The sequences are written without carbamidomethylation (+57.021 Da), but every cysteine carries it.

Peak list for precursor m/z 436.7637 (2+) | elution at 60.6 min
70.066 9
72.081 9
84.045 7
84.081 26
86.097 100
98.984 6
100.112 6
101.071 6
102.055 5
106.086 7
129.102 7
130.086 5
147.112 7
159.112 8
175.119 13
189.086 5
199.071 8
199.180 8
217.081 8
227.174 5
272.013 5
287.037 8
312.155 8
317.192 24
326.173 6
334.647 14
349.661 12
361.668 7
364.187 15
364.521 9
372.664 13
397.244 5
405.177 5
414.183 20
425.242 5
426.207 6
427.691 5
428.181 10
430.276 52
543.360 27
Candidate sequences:
1) ESIILAAR (99%)
Calculated monoisotopic mass: 871.5127 Da
Error: +0.1 ppm
From protein: ATP synthase subunit b (atpF, A0ABN3ZDJ2)
Taxon: Bacillus atrophaeus
Precursor neutral mass: 871.513 Da
Stretches of unproven order: E1-S2
What each peak is:
- imm. E-H2O, 84.05
- imm. L/I, 86.10
- a1+, 102.06
- y1+, 175.12
- a2+, 189.09
- b2-H2O+, 199.07
- internal-II-CO, 199.18
- b2+, 217.08
- internal-II, 227.17
- b3-H2O+, 312.16
- y3+, 317.19
- b4-H2O+, 425.24
- y4+, 430.28
- y5+, 543.36

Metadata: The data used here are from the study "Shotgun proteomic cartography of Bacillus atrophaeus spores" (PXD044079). Organism: Bacillus atrophaeus ATCC 9372. Conditions of this sample: strain: ATCC 9372; material: spores; extract: SDS-PAGE single band, trypsin digest. Proteolysis: trypsin. Run on Q Exactive HF.